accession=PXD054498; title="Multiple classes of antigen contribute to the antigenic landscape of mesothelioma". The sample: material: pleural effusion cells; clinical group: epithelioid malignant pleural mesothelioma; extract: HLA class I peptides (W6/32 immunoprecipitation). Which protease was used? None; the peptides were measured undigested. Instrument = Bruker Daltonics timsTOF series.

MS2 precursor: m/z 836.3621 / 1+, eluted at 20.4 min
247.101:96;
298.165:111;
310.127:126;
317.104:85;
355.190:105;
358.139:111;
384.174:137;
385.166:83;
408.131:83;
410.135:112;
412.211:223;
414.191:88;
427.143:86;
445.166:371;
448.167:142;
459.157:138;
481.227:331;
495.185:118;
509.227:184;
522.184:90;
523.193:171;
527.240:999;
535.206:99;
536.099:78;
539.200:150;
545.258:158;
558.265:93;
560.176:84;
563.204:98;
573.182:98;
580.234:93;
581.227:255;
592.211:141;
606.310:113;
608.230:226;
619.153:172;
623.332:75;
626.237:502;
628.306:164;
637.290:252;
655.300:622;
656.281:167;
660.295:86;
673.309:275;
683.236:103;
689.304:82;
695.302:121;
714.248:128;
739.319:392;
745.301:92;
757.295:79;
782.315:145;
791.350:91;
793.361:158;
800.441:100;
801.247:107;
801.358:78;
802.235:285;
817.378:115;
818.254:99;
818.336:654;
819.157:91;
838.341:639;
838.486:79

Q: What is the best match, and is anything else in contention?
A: PLSGGDQY (confidence 90%)

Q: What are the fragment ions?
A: 298.165: b3, 310.127: y2, 317.104: internal-SGGD, 355.190: b4, 412.211: b5, 509.227: b6-H2O, 522.184: y5-NH3, 527.240: b6, 539.200: y5, 608.230: y6-H2O, 626.237: y6, 637.290: b7-H2O, 655.300: b7, 739.319: y7, 818.336: prec-H2O

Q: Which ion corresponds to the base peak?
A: Assignment for m/z 527.240: b6, i.e. the first 6 residues (PLSGGD), charge 1+.

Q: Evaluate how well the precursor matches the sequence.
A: Theoretical m/z 836.3785; mass error -19.6 ppm.